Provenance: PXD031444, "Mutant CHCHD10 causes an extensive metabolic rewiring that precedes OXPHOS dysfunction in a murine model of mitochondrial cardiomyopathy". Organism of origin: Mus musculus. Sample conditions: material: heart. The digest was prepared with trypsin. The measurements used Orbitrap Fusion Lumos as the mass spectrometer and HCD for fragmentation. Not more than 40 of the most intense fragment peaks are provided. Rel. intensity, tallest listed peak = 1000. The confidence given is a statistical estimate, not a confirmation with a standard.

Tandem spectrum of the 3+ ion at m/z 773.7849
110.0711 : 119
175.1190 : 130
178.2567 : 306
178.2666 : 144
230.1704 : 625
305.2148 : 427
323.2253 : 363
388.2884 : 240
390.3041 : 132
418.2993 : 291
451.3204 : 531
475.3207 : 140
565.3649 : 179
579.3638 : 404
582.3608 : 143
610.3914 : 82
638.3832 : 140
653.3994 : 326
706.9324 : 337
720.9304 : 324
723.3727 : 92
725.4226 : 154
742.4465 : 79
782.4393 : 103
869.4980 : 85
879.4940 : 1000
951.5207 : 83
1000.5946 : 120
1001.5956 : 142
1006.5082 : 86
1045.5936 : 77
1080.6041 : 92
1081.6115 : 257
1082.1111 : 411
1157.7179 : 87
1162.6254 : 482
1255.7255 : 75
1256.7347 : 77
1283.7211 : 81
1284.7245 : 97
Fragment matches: 879.4940 y5, 451.3204 y1, 1162.6254 y7, 305.2148 tag ion, 579.3638 b5(2+), 653.3994 y3, 720.9304 b7(2+), 418.2993 b1, 725.4226 b4, 582.3608 y2, 475.3207 b2, 638.3832 b3, 390.3041 a1, 782.4393 y4, 1157.7179 b5, 869.4980 b10(2+), 951.5207 y11(2+), 610.3914 a3
Peptide: (+304.21)-LGYSK(+304.21)PWPEAMK(+304.21)
Posterior probability: 0.99
Molecular formula: C90[13C]21H174N18[15N]6O26S; Monoisotopic mass: 2318.3278 Da; Intensity explained: 54%; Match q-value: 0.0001; Protein match: Angiotensin-converting enzyme (Ace, P09470); Protein positions: 1178-1189; Protein's organism: Mus musculus; Precursor neutral mass: 2318.333 Da; Order not shown by the fragments: P6-W7